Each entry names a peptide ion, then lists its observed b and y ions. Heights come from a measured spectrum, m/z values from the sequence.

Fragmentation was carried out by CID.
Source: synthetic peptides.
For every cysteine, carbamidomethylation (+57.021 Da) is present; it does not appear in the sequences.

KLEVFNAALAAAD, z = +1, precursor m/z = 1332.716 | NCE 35
1128.641, 1000 b11
1199.678, 999 b12
1057.604, 788 b10
986.567, 483 b9
873.483, 207 b8
802.446, 107 b7
617.366, 39 b5
731.409, 34 b6
470.297, 12 b4
716.357, 10 y8
1204.621, 5 y12
1091.537, 5 y11
863.426, 4 y9
531.277, 3 y6
460.240, 3 y5
962.494, 2 y10
602.314, 2 y7
371.229, 1 b3

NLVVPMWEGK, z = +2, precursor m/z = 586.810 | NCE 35
846.418, 1000 y7
945.486, 927 y8
747.349, 771 y6
327.203, 635 b3
426.271, 350 b4
228.134, 239 b2
529.789, 123 y9^2
1026.508, 111 b9
473.247, 75 y8^2
523.324, 71 b5
519.256, 39 y4
840.444, 25 b7
374.178, 23 y6^2
333.177, 18 y3
654.364, 14 b6
325.652, 14 y5^2
650.297, 13 y5
969.486, 12 b8
204.134, 10 y2
1058.570, 9 y9

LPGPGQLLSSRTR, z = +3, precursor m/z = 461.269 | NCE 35
586.331, 1000 y11^2
634.857, 635 y12^2
557.820, 151 y10^2
509.294, 84 y9^2
211.144, 61 b2
360.212, 45 y6^2
432.268, 41 y3
663.382, 39 b7
606.332, 37 y5
175.119, 34 y1
553.819, 28 b11^2
303.670, 23 y5^2
422.240, 22 b5
604.343, 20 b12^2
260.154, 20 y4^2
268.166, 17 b3
480.783, 17 y8^2
550.298, 14 b6
365.218, 12 b4
276.167, 11 y2
776.466, 10 b8
719.416, 8 y6
216.638, 6 y3^2
950.531, 1 b10
832.500, 1 y7

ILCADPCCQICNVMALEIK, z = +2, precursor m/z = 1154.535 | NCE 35
1735.709, 1000 b14
1735.800, 1000 y14
868.404, 958 y14^2
1077.543, 464 y9
1041.451, 452 y17^2
573.270, 414 b5
573.361, 414 y5
704.401, 322 y6
1604.669, 235 b13
1231.527, 230 b10
1190.627, 168 y10
1850.827, 162 y15
803.470, 149 y7
1478.716, 148 y12
1919.830, 146 b16
502.324, 142 y4
917.512, 141 y8
1118.443, 139 b9
1318.686, 123 y11
925.917, 122 y15^2
1806.746, 118 b15
1921.864, 112 y16
389.239, 112 y3
990.384, 82 b8
1391.557, 66 b11
830.354, 60 b7
1097.993, 57 y18^2
387.206, 50 b3
1505.600, 49 b12
961.436, 41 y16^2
1638.747, 28 y13
458.243, 26 b4
819.877, 19 y13^2
670.323, 12 b6
539.275, 2 y9^2

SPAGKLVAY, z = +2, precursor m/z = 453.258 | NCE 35
724.435, 1000 b8
653.398, 689 b7
409.742, 676 y8^2
721.424, 626 y7
182.081, 597 y1
253.118, 516 y2
650.387, 387 y6
185.092, 214 b2
256.129, 185 b3
362.721, 176 b8^2
361.216, 72 y7^2
554.330, 68 b6
441.246, 50 b5
313.151, 43 b4
593.366, 42 y5
352.187, 25 y3
327.203, 18 b7^2
465.271, 12 y4
818.477, 6 y8
297.186, 1 y5^2
221.126, 1 b5^2

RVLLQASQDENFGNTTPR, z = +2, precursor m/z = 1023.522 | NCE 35
1011.558, 1000 b9
1035.485, 757 y9
906.443, 241 y8
1140.601, 186 b10
1254.644, 89 b11
1365.603, 84 y12
1436.640, 79 y13
896.531, 73 b8
1401.712, 72 b12
1150.512, 67 y10
1774.872, 63 b16
1572.776, 63 b14
610.404, 61 b5
792.400, 58 y7
645.331, 46 y6
681.441, 45 b6
1458.734, 43 b13
1790.867, 42 y16
1673.824, 40 b15
482.345, 34 b4
768.473, 29 b7
1564.699, 28 y14
1677.783, 25 y15
1278.571, 22 y11
474.267, 18 y4
369.261, 14 b3
373.219, 13 y3
701.360, 12 b12^2
588.310, 11 y5
1871.925, 11 b17
837.416, 8 b15^2
945.471, 7 y17^2
683.305, 7 y12^2
506.283, 4 b9^2
839.395, 4 y15^2
936.466, 3 b17^2
639.789, 3 y11^2
518.246, 1 y9^2

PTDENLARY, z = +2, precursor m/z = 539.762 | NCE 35
880.416, 1000 y7
449.225, 942 b8^2
409.219, 485 y3
981.464, 433 y8
636.346, 396 y5
522.303, 297 y4
765.389, 271 y6
338.182, 216 y2
443.177, 193 b4
199.108, 177 b2
314.135, 147 b3
670.304, 92 b6
440.712, 59 y7^2
557.220, 56 b5
741.341, 36 b7
182.081, 32 y1
897.442, 28 b8
491.235, 17 y8^2
383.198, 2 y6^2